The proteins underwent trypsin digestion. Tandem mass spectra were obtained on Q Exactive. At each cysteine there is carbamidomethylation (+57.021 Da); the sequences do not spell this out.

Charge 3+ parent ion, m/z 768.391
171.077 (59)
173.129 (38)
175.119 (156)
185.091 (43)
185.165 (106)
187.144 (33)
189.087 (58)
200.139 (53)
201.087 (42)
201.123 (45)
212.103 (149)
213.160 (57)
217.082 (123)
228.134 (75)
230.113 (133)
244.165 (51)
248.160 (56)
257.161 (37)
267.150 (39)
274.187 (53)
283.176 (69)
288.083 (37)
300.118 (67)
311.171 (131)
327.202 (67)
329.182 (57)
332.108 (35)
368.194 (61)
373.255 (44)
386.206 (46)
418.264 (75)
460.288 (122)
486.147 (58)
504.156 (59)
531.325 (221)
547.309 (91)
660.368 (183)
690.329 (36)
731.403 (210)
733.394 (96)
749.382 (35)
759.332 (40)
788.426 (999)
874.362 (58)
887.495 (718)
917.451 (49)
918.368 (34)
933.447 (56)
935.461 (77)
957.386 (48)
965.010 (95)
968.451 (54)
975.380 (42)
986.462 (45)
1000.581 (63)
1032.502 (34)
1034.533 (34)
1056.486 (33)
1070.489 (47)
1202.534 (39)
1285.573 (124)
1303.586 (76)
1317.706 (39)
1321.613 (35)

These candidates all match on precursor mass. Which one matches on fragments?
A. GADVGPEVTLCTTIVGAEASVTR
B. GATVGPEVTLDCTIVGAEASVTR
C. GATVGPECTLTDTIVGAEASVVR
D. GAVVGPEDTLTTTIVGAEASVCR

Answer: C

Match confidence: 0.99
Fragment ions: 173.13 = internal TV-CO, 175.12 = y(1), 185.17 = internal IV-CO, 189.09 = internal TD-CO, 201.09 = internal AE, 201.12 = internal TV, 212.10 = b(3)-H2O, 213.16 = internal IV, 217.08 = internal TD, 228.13 = internal VGA, 230.11 = b(3), 257.16 = y(2)-NH3, 274.19 = y(2), 311.17 = b(4)-H2O, 329.18 = b(4), 368.19 = b(5)-H2O, 373.26 = y(3), 386.21 = b(5), 460.29 = y(4), 531.33 = y(5), 660.37 = y(6), 731.40 = y(7), 749.38 = y(22)+++, 788.43 = y(8), 887.50 = y(9), 968.45 = b(10)-H2O, 986.46 = b(10), 1000.58 = y(10), 1202.53 = b(12), 1285.57 = b(13)-H2O, 1303.59 = b(13), 1317.71 = y(13)